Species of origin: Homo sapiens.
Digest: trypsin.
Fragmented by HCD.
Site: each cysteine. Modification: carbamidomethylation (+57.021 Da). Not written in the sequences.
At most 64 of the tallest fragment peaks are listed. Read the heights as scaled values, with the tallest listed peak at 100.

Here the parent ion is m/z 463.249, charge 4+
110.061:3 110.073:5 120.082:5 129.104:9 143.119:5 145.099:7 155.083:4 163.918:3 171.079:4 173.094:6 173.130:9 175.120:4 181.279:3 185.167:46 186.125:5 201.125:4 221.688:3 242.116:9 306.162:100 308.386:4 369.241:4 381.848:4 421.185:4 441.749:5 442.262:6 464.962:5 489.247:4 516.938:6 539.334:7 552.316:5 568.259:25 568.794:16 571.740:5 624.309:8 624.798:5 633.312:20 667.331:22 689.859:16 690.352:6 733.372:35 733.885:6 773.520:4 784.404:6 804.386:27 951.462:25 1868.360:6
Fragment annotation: 175.120 y1, 306.162 y2, 421.185 y3, 568.259 y4, 667.331 y5, 804.386 y6, 951.462 y7, 568.794 y9^2+, 633.312 y10^2+, 689.859 y11^2+, 733.372 y12^2+, 489.247 y12^3+, 624.309 y10-18^2+, 624.798 y10-17^2+, 441.749 b9-17^2+, 185.167 a2, 145.099 int. AT-28, 155.083 int. AT-18, 173.094 int. AT, 173.130 int. SL-28, 186.125 int. GK, 201.125 int. SL, 110.073 immonium H, 120.082 immonium F
ID: LVATSLEGKFHVFDMR (99%)
Mods: none; Chemical formula: C84H132N22O23S; Calculated monoisotopic mass: 1848.9556 Da; Explained intensity: 78%; Backbone bonds with an ion: 11 of 15; Protein's organism: Homo sapiens; Precursor neutral mass: 1848.967 Da